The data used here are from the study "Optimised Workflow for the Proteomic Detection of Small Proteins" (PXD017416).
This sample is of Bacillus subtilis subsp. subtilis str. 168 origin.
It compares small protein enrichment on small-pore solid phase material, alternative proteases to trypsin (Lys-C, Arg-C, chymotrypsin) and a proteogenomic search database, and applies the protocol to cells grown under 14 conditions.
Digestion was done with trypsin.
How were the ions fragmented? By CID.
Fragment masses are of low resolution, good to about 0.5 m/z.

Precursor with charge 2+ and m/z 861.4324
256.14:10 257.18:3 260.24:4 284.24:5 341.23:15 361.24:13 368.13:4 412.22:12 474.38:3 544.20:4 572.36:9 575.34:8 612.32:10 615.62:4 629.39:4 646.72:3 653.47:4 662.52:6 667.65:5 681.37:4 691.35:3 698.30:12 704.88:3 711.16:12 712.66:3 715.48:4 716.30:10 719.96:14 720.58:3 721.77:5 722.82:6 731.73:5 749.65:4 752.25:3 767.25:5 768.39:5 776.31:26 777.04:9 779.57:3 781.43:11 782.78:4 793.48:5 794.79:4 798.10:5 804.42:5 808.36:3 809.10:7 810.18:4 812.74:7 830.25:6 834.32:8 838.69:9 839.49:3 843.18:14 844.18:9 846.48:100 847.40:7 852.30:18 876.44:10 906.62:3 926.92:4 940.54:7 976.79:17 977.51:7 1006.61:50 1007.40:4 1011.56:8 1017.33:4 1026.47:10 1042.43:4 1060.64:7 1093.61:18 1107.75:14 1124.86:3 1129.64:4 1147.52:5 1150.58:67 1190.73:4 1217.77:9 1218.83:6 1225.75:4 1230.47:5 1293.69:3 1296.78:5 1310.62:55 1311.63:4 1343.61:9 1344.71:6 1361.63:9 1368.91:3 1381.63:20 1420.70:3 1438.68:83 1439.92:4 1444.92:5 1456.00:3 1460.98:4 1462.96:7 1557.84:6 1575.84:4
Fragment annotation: 846.48 = y8 | 1438.68 = y14 | 1150.58 = y11 | 1310.62 = y12 | 1006.61 = y9 | 776.31 = y15^2+ | 1381.63 = y13 | 852.30 = precursor-18^2+ | 1093.61 = y10 | 341.23 = b3 | 719.96 = y14^2+ | 361.24 = y3 | 412.22 = b4 | 698.30 = b7-18 | 876.44 = b8 | 256.14 = a2 | 612.32 = b6-17 | 716.30 = b7 | 572.36 = b5 | 1361.63 = b13 | 1343.61 = b13-18 | 575.34 = y5 | 847.40 = y8 M+1 | 1344.71 = b13-18 M+1 | 662.52 = y6 | 1557.84 = b15-18 | 284.24 = b2 | 1147.52 = b11 | 1230.47 = b12-18 | 1575.84 = b15 | 1042.43 = b10-18 | 629.39 = b6 | 1311.63 = y12 M+1 | 544.20 = a5 | 260.24 = y2 | 691.35 = y13^2+ | 1420.70 = y14-18 | 474.38 = y4 | 1293.69 = y12-17
Interpretation: (cam)-LLGAC(cam)GSC(cam)PSSTITLK
Chance of being right: 0.55